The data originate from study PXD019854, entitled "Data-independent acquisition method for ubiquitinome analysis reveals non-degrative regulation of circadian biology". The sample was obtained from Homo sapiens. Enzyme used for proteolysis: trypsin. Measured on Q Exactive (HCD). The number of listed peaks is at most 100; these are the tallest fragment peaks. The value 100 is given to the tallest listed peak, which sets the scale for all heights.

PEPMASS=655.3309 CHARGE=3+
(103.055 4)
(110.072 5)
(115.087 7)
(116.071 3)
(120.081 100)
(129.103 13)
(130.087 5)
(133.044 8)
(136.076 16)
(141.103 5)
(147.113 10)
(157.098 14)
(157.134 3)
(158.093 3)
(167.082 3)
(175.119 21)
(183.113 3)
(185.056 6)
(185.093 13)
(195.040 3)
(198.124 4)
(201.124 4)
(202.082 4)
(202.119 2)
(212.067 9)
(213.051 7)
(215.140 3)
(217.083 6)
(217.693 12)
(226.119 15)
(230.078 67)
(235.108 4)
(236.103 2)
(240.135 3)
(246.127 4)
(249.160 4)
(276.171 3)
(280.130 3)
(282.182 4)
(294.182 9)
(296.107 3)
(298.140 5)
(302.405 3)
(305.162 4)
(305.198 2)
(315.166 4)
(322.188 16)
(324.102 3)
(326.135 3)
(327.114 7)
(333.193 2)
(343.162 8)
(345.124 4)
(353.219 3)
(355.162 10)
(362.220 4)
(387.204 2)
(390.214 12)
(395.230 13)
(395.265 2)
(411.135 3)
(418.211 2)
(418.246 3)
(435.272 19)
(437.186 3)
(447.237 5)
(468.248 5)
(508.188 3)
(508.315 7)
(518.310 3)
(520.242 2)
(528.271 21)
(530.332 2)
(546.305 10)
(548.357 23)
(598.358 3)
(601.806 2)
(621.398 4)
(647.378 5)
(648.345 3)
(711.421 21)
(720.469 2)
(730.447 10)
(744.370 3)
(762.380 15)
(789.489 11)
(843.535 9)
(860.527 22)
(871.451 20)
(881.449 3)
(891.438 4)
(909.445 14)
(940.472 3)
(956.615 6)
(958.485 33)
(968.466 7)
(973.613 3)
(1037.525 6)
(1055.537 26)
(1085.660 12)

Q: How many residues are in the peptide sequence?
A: 15 residues long.

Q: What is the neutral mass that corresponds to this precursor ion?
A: 1962.971 Da [(m/z − 1.00728) × 3].

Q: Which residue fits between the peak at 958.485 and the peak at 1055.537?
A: Here the gap is 97.052, a match for proline (P) with its residue mass of 97.053.

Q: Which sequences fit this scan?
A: K[GG]FGVTDFPSC[Carbamidomethyl]YLLFR
Confidence in the match: 99%

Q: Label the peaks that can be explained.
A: 120.081 [immonium F]; 958.485 [y7]; 1055.537 [y8]; 548.357 [y4]; 711.421 [y5]; 175.119 [y1]; 528.271 [y8++]; 871.451 [y6]; 435.272 [y3]; 136.076 [immonium Y]; 322.188 [y2]; 762.380 [b6]; 909.445 [b7]; 157.098 [internal GV]; 129.103 [internal GV-CO]; 185.093 [internal PS]; 390.214 [b2]; 546.305 [b4]; 133.044 [immonium C(cam)]; 327.114 [internal PSC[Carbamidomethyl]-H2O]; 217.083 [internal TD]; 1037.525 [y8-H2O]; 447.237 [b3]; 362.220 [a2]; 345.124 [internal PSC[Carbamidomethyl]]; 305.162 [y2-NH3]; 201.124 [internal VT]; 891.438 [b7-H2O]; 296.107 [internal C[Carbamidomethyl]Y-CO]; 411.135 [internal SC[Carbamidomethyl]Y]; 418.246 [y3-NH3]; 167.082 [internal PS-H2O]; 518.310 [a4]; 744.370 [b6-H2O]; 437.186 [internal C[Carbamidomethyl]YL]; 508.188 [internal PSC[Carbamidomethyl]Y]; 881.449 [a7]; 158.093 [y1-NH3]; 940.472 [y7-H2O]; 324.102 [internal C[Carbamidomethyl]Y]; 183.113 [internal VT-H2O]; 601.806 [y9++]

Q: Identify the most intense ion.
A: The ion immonium F accounts for m/z 120.081: the immonium ion of phenylalanine.